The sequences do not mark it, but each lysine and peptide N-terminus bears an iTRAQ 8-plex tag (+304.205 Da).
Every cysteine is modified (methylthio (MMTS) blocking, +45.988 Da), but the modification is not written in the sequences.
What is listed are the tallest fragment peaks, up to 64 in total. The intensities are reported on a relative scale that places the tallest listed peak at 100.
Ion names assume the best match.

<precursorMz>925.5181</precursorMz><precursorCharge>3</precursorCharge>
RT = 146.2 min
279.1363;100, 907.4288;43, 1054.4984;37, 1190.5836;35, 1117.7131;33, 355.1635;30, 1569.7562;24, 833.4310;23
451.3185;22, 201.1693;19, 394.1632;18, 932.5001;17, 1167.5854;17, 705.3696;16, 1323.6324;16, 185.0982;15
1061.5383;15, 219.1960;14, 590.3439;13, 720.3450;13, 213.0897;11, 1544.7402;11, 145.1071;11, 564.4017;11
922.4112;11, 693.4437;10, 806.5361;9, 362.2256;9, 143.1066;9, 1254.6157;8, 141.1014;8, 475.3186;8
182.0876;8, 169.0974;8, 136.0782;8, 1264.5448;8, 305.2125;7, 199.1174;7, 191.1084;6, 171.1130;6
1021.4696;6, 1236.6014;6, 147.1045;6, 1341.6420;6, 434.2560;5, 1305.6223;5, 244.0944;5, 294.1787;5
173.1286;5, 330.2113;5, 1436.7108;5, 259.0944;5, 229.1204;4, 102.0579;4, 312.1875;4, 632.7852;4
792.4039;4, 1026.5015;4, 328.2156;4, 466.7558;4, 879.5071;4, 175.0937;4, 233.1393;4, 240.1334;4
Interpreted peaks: y1+ +K 451.32 | y2+ +L 564.40 | y3+ +E 693.44 | y4+ +L 806.54 | y7+ +PTL 1117.71 | b1+ +E 434.26 | b4+ +GDN 720.35 | b5+ +I 833.43 | b6+ +V 932.50 | b7+ +E 1061.54 | b8+ +E 1190.58 | b12+ 1544.74 | b10-NH3+ 1341.64 | internal PAA 240.13 | internal PAAD 355.16 | cleaved tag 305.21
Rank 1: EGDNIVEEPAADIPTLLELK, probability 99%
Elemental formula: C109[13C]14H204N28[15N]2O41
Theoretical neutral mass: 2773.5211 Da
Precursor error: +4.1 ppm
Bond coverage: 12 of 19
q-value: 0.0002
Observed mass: 2773.532 Da

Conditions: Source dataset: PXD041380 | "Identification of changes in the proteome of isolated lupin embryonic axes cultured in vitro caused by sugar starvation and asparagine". Organisms in this study: Lupinus albus and Lupinus mutabilis. Conditions of this sample: material: embryonic axes; time: 96 h in vitro culture; medium: Heller medium. The proteins had been digested by trypsin. Instrument of acquisition: Q Exactive.